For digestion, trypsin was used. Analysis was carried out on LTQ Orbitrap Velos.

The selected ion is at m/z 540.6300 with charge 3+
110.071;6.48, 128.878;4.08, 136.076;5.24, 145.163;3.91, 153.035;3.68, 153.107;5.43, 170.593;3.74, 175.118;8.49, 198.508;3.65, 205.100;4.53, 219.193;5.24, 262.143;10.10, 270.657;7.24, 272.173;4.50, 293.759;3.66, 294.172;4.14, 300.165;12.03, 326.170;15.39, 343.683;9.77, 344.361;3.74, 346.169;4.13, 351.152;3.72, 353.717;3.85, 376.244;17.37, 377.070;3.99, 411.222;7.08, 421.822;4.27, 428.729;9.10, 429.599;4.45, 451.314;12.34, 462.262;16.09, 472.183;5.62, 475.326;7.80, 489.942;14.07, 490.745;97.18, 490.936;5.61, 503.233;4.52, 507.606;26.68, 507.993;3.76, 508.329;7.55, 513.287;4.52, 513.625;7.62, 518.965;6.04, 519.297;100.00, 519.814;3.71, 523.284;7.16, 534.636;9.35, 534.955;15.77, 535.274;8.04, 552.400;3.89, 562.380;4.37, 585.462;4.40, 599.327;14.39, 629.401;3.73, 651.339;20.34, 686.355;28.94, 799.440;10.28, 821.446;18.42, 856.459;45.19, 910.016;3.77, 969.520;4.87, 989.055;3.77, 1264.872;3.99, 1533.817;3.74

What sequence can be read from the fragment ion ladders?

The precursor sits at m/z 540.6300 with charge 3+, so the neutral mass is 1618.868 Da.

Take water plus a proton (19.018) as the start and read the y series from the C-terminus:
y1 175.118: +156.100 = R
y? 462.262: +287.144 = a gap consistent with M + R, or T + W
y? 599.327: +137.065 = H
y? 686.355: +87.028 = S
y? 799.440: +113.085 = L/I
y? 856.459: +57.019 = G
The whole peptide (MH+) lies 763.42 above the last y ion, matching an unresolved gap

The b ions, taken from the N-terminus, build up from a proton (1.007):
b1 376.244: +375.237 = A with the terminal +304.21
b2 523.284: +147.040 = M(+15.99)
b3 651.339: +128.055 = Q
b5 821.446: +170.107 = a gap consistent with A + V, or G + L/I

b 651.339 plus y 856.459 differs from the neutral mass plus two protons by 113.08 = L/I

Sequence with mass gaps: [iTRAQ8plex]-AM[Oxidation]QLGLSH[287.144 Da]R. L is written for L/I.

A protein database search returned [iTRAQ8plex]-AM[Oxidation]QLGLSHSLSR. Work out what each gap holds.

Gap 287.144 -> SLS (287.148)
Calculated mass 1618.877 Da; observed 1618.868 Da.

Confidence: 0.99
Assignments: prec-CH4SO 3+ = 519.297, y8 = 856.459, y6 = 686.355, b3 = 651.339, b5 = 821.446, b1 = 376.244, y4 = 462.262, prec-NH3 3+ = 534.955, y5 = 599.327, y5 2+ = 300.165, y7 = 799.440, y6 2+ = 343.683, prec-H2O 3+ = 534.636, y8 2+ = 428.729, y1 = 175.118, b2 = 523.284, immonium H = 110.071